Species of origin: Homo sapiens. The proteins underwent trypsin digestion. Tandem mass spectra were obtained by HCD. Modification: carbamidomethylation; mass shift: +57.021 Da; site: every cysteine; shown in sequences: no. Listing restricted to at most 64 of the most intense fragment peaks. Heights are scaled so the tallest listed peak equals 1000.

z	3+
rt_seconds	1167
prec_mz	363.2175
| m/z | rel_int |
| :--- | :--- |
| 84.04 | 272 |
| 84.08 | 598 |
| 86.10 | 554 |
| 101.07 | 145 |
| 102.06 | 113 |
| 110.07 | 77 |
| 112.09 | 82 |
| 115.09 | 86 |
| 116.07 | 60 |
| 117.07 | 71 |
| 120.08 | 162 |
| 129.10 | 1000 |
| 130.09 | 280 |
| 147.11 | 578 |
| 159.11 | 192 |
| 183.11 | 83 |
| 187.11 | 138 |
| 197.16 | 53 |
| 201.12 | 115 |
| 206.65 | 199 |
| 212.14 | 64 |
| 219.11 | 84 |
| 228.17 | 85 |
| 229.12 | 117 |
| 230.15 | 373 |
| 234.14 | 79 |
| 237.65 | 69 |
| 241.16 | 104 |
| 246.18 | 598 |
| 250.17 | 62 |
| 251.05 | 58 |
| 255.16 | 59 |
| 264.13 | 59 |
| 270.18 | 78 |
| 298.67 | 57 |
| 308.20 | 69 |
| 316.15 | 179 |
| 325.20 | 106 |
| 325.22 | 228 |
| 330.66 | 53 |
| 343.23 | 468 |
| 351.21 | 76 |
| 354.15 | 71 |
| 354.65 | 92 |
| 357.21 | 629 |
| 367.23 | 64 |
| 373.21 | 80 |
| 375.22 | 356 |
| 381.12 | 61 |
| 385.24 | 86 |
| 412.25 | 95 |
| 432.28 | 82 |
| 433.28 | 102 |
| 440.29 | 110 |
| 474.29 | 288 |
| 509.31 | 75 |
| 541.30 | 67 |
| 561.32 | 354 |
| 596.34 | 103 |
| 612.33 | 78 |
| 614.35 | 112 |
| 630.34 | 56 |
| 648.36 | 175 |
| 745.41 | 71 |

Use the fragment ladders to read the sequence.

Precursor at m/z 363.2175 and 3+, hence neutral mass 1086.631 Da.

y ions, from the C-terminus, starting at water plus a proton (19.018):
y1 147.11: +128.09 = K
y2 246.18: +99.07 = V
y3 375.22: +129.04 = E
y4 474.29: +99.07 = V
y5 561.32: +87.03 = S
y6 648.36: +87.04 = S
y7 745.41: +97.05 = P
Remaining mass between the last y ion and MH+: 342.23 = an unread stretch

For the b series, read from the N-terminus and start from a proton (1.007):
b2 230.15: +229.14 = a gap that could be K + T
b3 343.23: +113.08 = L/I
b4 440.29: +97.06 = P
b6 614.35: +174.06 = a gap consistent with S + S

Reading, N- to C-terminus: [gap 229.14]LPSSVEVK (unresolved stretches are given as masses). L stands for leucine or isoleucine, which have the same mass.

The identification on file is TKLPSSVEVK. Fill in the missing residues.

The gap of 229.14 is TK, calculated 229.143.
Total: 1086.628 Da calculated, 1086.631 Da from the precursor.

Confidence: near certain, 99%
Marked peaks:
147.11 → y1
246.18 → y2
375.22 → y3
474.29 → y4
237.65 → y4(2+)
561.32 → y5
648.36 → y6
745.41 → y7
373.21 → y7(2+)
230.15 → b2
343.23 → b3
440.29 → b4
614.35 → b6
357.21 → b7(2+)
129.10 → y1-H2O
130.09 → y1-NH3
228.17 → y2-H2O
630.34 → y6-H2O
212.14 → b2-H2O
325.22 → b3-H2O
509.31 → b5-H2O
255.16 → b5-H2O(2+)
596.34 → b6-H2O
298.67 → b6-H2O(2+)
159.11 → int(SV-CO)
187.11 → int(SV)
201.12 → int(VE-CO)
229.12 → int(VE)
316.15 → int(SVE)
84.04 → imm E-H2O
84.08 → imm K-NH3
86.10 → imm L/I
102.06 → imm E